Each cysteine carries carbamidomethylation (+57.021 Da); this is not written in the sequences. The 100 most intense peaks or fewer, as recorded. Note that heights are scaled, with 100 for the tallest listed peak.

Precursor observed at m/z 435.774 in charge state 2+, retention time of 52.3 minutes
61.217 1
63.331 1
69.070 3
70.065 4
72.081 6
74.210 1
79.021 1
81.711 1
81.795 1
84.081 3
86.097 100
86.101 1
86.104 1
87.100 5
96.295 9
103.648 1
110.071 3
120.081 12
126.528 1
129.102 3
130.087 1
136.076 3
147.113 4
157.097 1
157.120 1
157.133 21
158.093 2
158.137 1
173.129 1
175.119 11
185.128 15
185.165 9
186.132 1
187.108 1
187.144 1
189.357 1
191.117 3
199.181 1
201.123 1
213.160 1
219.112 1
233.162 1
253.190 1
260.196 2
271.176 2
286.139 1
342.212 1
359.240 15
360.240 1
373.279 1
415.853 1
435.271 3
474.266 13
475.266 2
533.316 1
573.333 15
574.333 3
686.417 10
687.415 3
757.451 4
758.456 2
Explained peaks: 175.119 is y1+ | 359.240 is y3+ | 474.266 is y4+ | 573.333 is y5+ | 686.417 is y6+ | 757.451 is y7+ | 185.128 is b2+ | 158.093 is y1-NH3+ | 271.176 is y2-NH3+ | 342.212 is y3-NH3+ | 157.133 is a2+ | 185.165 is IV-CO internal | 213.160 is IV internal | 286.139 is VDA internal | 72.081 is immonium V | 86.097 is immonium L/I | 87.100 is immonium L/I isotope | 158.137 is a2+ isotope | 186.132 is b2+ isotope | 360.240 is y3+ isotope | 475.266 is y4+ isotope | 574.333 is y5+ isotope | 687.415 is y6+ isotope | 758.456 is y7+ isotope
Potential peptides:
#1 LAIVDALR (0.75)
#2 IAIVDAIR (0.25)
Leucine and isoleucine cannot be told apart here.
Measured neutral mass: 869.533 Da

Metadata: Sample: Escherichia coli. For digestion, trypsin was used. Fragmentation was carried out by HCD, with Q Exactive as the instrument.